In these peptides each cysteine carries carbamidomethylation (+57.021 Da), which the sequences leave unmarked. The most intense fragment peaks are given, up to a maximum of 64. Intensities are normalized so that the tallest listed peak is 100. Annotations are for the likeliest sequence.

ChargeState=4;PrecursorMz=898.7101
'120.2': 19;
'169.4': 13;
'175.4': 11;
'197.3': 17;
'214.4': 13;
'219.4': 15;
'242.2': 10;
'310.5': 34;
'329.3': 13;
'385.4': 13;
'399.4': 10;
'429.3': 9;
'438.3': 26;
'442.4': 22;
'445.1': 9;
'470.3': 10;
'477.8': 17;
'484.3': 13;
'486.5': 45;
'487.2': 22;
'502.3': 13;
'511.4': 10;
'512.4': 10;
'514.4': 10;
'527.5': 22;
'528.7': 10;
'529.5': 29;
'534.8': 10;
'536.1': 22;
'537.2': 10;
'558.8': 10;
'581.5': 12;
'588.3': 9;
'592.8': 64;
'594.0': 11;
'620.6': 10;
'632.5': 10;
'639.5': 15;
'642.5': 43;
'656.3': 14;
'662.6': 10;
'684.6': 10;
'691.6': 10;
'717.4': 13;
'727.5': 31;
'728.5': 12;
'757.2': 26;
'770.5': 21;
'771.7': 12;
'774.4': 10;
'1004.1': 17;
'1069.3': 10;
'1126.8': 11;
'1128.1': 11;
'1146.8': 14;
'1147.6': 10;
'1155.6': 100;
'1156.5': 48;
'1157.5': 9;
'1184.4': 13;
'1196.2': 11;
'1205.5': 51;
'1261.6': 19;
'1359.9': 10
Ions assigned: y1+ +R (175.4), y4+ +PGL (442.4), y5+ +S (529.5), y6+ +L (642.5), y7+ +Q (770.5), y19++ (1004.1), y23++ (1205.5), y24++ +L (1261.6), y26++ +PV (1359.9), b2+ +QL (242.2), b3+ +S (329.3), b5+ +PT (527.5), b6+ +E (656.3), b7+ +A (727.5), b9++ +FP (486.5), b6-NH3+ (639.5), a2+ (214.4), y22++ or y33+++ (1155.6), imm F (120.2), b5+ M+1 (528.7), b7+ M+1 (728.5), y7+ M+1 (771.7)
First choice: QLSPTEAFPVLVGDMDNSGSLN[Deamidated]AQVIHQLSPGLR (prob. 40%); QLSPTEAFPVLVGDMDNSGSLNAQ[Deamidated]VIHQLSPGLR (prob. 35%); QLSPTEAFPVLVGDMDNSGSLNAQVIHQ[Deamidated]LSPGLR (prob. 15%); QLSPTEAFPVLVGDMDN[Deamidated]SGSLNAQVIHQLSPGLR (prob. 5%)
Localization is not certain.

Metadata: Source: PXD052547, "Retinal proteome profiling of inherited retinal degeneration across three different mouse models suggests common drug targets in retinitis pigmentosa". Sample species: Mus musculus. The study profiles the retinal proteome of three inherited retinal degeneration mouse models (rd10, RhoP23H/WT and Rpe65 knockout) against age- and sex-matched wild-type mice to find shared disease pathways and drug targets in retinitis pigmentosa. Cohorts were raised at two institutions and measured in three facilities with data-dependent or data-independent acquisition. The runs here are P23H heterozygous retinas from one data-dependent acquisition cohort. Conditions of this sample: material: retina; genotype: RhoP23H/WT heterozygous; health: retinitis pigmentosa model (autosomal dominant). enzyme=trypsin. Mass spectrometer Orbitrap Fusion Lumos, fragmentation HCD. Fragment masses are of low resolution, good to about 0.5 m/z.